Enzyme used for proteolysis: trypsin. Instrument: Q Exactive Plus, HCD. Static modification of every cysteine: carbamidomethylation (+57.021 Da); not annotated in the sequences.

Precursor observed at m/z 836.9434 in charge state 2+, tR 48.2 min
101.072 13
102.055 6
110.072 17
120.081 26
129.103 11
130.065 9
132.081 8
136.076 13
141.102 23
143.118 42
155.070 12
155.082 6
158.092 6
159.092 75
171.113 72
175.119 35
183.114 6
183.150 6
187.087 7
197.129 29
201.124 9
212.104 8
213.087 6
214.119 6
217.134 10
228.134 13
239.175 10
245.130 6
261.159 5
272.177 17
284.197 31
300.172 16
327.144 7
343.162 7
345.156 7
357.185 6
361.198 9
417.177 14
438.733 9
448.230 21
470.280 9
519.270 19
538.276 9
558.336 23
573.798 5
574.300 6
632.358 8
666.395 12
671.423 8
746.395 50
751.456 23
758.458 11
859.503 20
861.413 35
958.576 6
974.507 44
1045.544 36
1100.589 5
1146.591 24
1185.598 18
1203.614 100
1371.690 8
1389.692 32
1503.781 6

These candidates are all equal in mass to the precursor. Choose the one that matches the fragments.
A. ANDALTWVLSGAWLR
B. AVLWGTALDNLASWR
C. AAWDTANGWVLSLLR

B; AVLWGTALDNLASWR.

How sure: near certain
Annotated peaks:
* 175.119 = y1
* 361.198 = y2
* 448.230 = y3
* 519.270 = y4
* 632.358 = y5
* 746.395 = y6
* 974.507 = y8
* 1045.544 = y9
* 1146.591 = y10
* 573.798 = y10^2
* 1203.614 = y11
* 1389.692 = y12
* 171.113 = b2
* 284.197 = b3
* 470.280 = b4
* 158.092 = y1-NH3
* 1185.598 = y11-H2O
* 1371.690 = y12-H2O
* 143.118 = a2
* 228.134 = int(NL)
* 272.177 = int(LW-CO)
* 300.172 = int(LW)
* 327.144 = int(WGT-H2O)
* 343.162 = int(LDN)
* 345.156 = int(WGT)
* 159.092 = immonium W
* 574.300 = y10^2+i